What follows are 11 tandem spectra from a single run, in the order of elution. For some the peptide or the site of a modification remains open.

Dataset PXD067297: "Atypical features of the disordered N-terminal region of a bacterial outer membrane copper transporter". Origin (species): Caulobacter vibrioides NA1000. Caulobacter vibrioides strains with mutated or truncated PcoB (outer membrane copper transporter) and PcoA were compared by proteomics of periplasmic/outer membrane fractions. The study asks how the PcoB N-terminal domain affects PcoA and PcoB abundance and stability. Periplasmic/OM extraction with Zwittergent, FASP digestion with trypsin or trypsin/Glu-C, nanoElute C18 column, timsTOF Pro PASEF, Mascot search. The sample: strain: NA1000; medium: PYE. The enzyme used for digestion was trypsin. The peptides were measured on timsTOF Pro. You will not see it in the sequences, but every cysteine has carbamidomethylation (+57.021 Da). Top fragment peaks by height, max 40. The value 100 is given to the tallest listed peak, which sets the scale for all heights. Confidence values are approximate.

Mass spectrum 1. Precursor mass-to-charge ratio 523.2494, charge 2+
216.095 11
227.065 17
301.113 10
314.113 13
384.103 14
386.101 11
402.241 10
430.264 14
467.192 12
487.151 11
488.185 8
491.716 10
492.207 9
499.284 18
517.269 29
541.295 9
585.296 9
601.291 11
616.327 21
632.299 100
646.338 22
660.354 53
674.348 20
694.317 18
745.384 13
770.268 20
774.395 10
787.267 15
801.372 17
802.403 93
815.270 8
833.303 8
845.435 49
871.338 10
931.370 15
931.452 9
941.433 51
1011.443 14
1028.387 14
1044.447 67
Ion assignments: 402.241: y4, 517.269: y5 +D, 632.299: y6 +D, 745.384: y7 +L, 802.403: y8 +G, 931.452: y9 +Q[+0.9840], 301.113: b3 +NQ[+0.9840]G, 227.065: b2-NH3, 216.095: a2
Assignment: NQ[+0.9840]GLDDAGVR - 90%; alternatively N[+0.9840]QGLDDAGVR - 10%
Precursor error: +0.6 ppm
Organism: Caulobacter vibrioides
Stretches of unproven order: A7-R10

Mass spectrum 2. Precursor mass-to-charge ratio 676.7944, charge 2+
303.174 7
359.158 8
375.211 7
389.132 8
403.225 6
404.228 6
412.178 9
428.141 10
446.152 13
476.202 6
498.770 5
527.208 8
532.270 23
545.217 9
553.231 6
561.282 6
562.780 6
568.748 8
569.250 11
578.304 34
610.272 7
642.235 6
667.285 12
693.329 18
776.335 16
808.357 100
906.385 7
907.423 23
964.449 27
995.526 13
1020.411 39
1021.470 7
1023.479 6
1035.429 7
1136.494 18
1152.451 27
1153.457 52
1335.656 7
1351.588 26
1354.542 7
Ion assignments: 303.174: y2 +QR, 578.304: y5 +GFA, 693.329: y6 +D, 808.357: y7 +D, 907.423: y8 +V, 964.449: y9 +G, 1021.470: y10 +G, 1136.494: y11 +D, 568.748: y11(2+), 389.132: b4, 446.152: b5 +G, 545.217: b6 +V, 561.282: y5-NH3, 610.272: y12-H2O(2+), 428.141: b5-H2O, 527.208: b6-H2O, 642.235: b7-H2O
Assignment: DTDGGVDDGFAQR - 90%
Precursor error: +7.5 ppm
Organism: Caulobacter vibrioides
Stretches of unproven order: D1-T2, G9-A11, Q12-R13

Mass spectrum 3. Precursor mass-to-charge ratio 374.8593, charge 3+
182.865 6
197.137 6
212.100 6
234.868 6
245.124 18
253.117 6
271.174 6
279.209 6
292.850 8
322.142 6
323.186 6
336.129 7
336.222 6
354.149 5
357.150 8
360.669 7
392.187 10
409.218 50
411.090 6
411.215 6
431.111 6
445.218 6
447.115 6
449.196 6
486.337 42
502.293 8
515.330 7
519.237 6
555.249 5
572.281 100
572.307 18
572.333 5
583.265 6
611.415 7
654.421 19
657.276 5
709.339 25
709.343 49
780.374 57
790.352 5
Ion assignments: 409.218: y3 +FSR, 572.281: y4 +Y, 709.343: y5 +H, 780.374: y6 +A, 245.124: y2-NH3, 392.187: y3-NH3, 555.249: y4-NH3, 212.100: b2-H2O, 519.237: internal AHYF
Assignment: TQIAHYFSR - 98%
Precursor error: -5.1 ppm
Organism: Caulobacter vibrioides
Stretches of unproven order: T1-I3, F7-R9

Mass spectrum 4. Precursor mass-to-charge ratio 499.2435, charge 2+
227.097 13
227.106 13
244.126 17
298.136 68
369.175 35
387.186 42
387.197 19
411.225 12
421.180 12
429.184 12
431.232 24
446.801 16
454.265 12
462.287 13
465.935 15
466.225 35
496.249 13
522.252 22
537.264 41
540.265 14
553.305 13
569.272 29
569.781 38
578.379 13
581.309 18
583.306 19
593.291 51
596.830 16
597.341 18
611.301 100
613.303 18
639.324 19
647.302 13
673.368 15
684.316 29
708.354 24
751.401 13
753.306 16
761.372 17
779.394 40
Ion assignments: 387.186: y4, 684.316: y7 +PEA, 411.225: b4, 540.265: b5 +E, 611.301: b6 +A, 708.354: b7 +P, 779.394: b8 +A, 369.175: y4-H2O, 522.252: b5-H2O, 593.291: b6-H2O, 583.306: a6, 466.225: internal PEAPA, 537.264: internal PEAPAA
Assignment: ELAPEAPAAE - 99%
Precursor error: -3.9 ppm
Organism: Caulobacter vibrioides
Stretches of unproven order: E1-A3, A9-E10

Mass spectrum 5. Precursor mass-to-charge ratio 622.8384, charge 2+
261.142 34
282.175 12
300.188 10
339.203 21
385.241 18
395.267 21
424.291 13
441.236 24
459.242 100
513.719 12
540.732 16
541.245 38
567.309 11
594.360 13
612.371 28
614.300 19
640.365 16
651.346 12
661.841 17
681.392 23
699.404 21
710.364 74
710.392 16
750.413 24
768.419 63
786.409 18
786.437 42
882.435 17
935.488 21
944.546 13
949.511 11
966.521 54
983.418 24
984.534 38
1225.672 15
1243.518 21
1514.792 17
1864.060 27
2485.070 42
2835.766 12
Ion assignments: 261.142: y2 +LE, 459.242: y4 +PT, 300.188: b3 +VVT, 612.371: b6 +LAQ, 699.404: b7 +S, 786.437: b8 +S, 984.534: b10 +PT, 441.236: y4-H2O, 395.267: b4-H2O, 594.360: b6-H2O, 681.392: b7-H2O, 768.419: b8-H2O, 966.521: b10-H2O, 385.241: internal VTLA
Assignment: VVTLAQSSPTLE - 90%
Precursor error: -3.0 ppm
Organism: Caulobacter vibrioides
Stretches of unproven order: V1-T3, L4-Q6, P9-T10, L11-E12

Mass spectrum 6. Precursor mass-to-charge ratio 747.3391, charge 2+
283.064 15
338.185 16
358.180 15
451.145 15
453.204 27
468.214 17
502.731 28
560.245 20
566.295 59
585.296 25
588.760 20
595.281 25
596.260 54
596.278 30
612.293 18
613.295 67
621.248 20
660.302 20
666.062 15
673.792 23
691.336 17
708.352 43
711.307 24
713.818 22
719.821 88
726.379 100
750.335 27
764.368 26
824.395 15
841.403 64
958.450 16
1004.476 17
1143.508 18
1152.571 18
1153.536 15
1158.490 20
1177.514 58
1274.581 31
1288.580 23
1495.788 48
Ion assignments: 613.295: b5, 726.379: b6 +I, 841.403: b7 +D, 1004.476: b8 +Y, 595.281: b5-H2O, 596.260: b5-NH3, 1158.490: b10-H2O, 585.296: a5, 451.145: internal DYDG
Assignment: QQDQLIDYDGVAE - 85%; alternatively something unlisted - 15%
Precursor error: -3.0 ppm
Organism: Caulobacter vibrioides
Stretches of unproven order: Q1-L5, D9-E13

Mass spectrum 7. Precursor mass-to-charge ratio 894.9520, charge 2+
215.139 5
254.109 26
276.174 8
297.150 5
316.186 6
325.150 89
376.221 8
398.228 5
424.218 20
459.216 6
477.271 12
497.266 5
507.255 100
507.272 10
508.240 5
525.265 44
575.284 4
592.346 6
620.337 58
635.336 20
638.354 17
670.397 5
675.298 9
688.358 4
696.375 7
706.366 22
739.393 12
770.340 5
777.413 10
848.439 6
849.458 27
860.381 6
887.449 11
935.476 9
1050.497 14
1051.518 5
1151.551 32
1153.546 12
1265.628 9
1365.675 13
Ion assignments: 376.221: y4, 477.271: y5 +T, 635.336: y7 +SA, 706.366: y8 +A, 777.413: y9 +A, 848.439: y10 +A, 935.476: y11 +S, 1050.497: y12 +D, 1151.551: y13 +T, 1365.675: y15 +TI, 254.109: b3 +VN[-17.0265]G, 325.150: b4 +A, 424.218: b5 +V, 525.265: b6 +T, 638.354: b7 +I, 739.393: b8 +T, 688.358: y8-H2O, 507.255: b6-H2O, 508.240: b6-NH3, 620.337: b7-H2O, 215.139: internal TI, 316.186: internal TIT
Assignment: VN[-17.0265]GAVTITDSAAASATTAGK - 70%; alternatively something unlisted - 30%

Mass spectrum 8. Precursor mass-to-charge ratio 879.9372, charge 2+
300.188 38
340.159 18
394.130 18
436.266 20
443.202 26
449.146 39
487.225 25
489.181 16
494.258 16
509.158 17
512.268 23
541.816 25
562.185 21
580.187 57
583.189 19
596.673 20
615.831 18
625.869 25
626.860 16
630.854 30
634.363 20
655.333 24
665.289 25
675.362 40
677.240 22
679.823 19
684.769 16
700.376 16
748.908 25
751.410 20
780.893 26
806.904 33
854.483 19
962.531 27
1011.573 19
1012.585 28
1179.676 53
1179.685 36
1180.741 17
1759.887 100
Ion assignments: 1011.573: y10, 541.816: y11(2+) +A, 1179.676: y12 +P, 625.869: y13(2+) +A, 394.130: b3 +MMM, 509.158: b4 +D, 580.187: b5 +A, 677.240: b6 +P, 300.188: y3-NH3, 562.185: b5-H2O
Assignment: MMMDAPAPLDANAIVAK - 75%; alternatively something unlisted - 25%

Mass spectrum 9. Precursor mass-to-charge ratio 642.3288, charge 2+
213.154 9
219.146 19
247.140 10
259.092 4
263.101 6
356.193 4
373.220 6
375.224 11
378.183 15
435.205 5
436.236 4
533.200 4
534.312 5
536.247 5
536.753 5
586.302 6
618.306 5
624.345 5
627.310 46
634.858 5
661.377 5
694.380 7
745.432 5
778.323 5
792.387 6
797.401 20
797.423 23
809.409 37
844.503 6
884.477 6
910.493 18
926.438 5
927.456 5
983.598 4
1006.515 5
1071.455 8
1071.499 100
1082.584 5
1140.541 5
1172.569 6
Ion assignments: 375.224: y3 +LDK, 694.380: y6 +ATF, 809.409: y7 +D, 1071.499: y9 +FD, 536.247: y9(2+), 792.387: y7-NH3, 536.753: y9(2+)+i
Assignment: IVFDDATFLDK - 65%; alternatively something unlisted - 35%

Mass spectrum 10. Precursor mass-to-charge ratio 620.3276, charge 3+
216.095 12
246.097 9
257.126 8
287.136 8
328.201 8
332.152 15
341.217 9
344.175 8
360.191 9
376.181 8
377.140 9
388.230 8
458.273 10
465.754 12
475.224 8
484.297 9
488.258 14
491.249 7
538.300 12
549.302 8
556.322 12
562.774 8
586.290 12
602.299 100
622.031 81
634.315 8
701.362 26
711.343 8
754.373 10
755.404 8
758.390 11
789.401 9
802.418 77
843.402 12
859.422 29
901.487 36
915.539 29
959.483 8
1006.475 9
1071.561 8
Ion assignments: 488.258: y5, 602.299: y6 +N, 701.362: y7 +V, 802.418: y8 +T, 901.487: y9 +V, 377.140: b3 +FDN, 859.422: b8, 586.290: b5-NH3, 257.126: internal GQA, 341.217: internal NLI
Assignment: FDNLIGQAVVTVNGAANR - 90%
Precursor error: -4.7 ppm
Organism: Caulobacter vibrioides
Stretches of unproven order: F1-N3, L4-A8, G14-R18

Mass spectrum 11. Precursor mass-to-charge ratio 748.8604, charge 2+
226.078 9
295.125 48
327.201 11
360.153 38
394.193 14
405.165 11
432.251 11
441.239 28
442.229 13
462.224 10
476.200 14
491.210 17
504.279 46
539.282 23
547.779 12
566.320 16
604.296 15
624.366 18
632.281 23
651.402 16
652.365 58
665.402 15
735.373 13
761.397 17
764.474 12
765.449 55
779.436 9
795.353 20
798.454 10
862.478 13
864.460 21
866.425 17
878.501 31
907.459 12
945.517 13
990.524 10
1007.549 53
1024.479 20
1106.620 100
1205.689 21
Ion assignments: 432.251: y4, 864.460: y8, 1024.479: y9 +C, 360.153: b3 +MID
Assignment: MIDICDFAVGLSR - 65%; alternatively something unlisted - 35%